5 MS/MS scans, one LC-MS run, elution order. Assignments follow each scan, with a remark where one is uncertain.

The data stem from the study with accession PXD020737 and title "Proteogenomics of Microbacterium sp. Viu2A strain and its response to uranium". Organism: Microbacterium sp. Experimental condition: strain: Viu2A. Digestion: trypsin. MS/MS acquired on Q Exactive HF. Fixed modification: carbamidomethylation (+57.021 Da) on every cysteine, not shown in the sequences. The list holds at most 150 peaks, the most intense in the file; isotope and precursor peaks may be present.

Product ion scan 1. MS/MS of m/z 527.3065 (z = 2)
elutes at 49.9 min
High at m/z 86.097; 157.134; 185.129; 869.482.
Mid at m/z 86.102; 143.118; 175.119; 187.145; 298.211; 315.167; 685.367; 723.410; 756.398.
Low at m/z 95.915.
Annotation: y4 = 315.17 | y7 = 685.37 | y8 = 756.40 | y9 = 869.48 | b2 = 185.13 | b3 = 298.21 | a2 = 157.13 | imm(L/I) = 86.10
Peptide call: AILADRVPAAG (90%)

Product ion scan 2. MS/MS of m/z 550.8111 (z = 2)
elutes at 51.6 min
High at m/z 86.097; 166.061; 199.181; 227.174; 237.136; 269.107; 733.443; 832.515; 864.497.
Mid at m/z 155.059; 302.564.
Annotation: y7 = 733.44 | y8 = 832.52 | b2 = 269.11 | internal-HV = 237.14 | imm(L/I) = 86.10
Peptide call: MHVLSVSSLK (60%) or something else (40%)

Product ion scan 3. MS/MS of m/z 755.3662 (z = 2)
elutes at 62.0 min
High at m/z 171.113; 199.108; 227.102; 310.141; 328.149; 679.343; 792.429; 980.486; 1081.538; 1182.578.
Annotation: y6 = 679.34 | y7 = 792.43 | y9 = 980.49 | y10 = 1081.54 | y11 = 1182.58 | b2 = 199.11 | b3 = 328.15 | b3-H2O = 310.14 | a2 = 171.11 | internal-PE = 227.10
Peptide call: TPETTGMIGAEQFK (90%)

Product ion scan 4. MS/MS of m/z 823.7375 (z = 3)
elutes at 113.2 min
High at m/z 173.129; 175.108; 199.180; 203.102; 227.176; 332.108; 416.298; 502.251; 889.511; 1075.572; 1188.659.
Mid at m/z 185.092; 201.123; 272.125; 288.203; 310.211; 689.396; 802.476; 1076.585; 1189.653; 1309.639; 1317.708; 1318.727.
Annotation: y3 = 416.30 | y6 = 689.40 | y7 = 802.48 | y8 = 889.51 | y10 = 1075.57 | y11 = 1188.66 | y12 = 1317.71 | b2 = 203.10 | b2-H2O = 185.09 | b3-H2O = 272.13 | a2 = 175.11 | internal-LS-CO = 173.13 | internal-LS = 201.12 | internal-SDE = 332.11 | y11 iso1 = 1189.65
Peptide call: TTSDELSFAEAELGESLTGDLRK (90%)

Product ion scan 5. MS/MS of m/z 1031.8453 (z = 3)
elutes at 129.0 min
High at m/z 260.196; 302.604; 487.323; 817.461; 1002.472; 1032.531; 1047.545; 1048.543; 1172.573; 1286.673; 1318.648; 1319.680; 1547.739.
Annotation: y2 = 260.20 | y4 = 487.32 | y7 = 817.46 | y9 = 1047.55 | y12 = 1318.65 | b10 = 1002.47 | b12 = 1172.57 | b15 = 1547.74 | y9 iso1 = 1048.54
Peptide call: VVTKADGSEDVAIMMVEAEATEGSWNLIK (90%)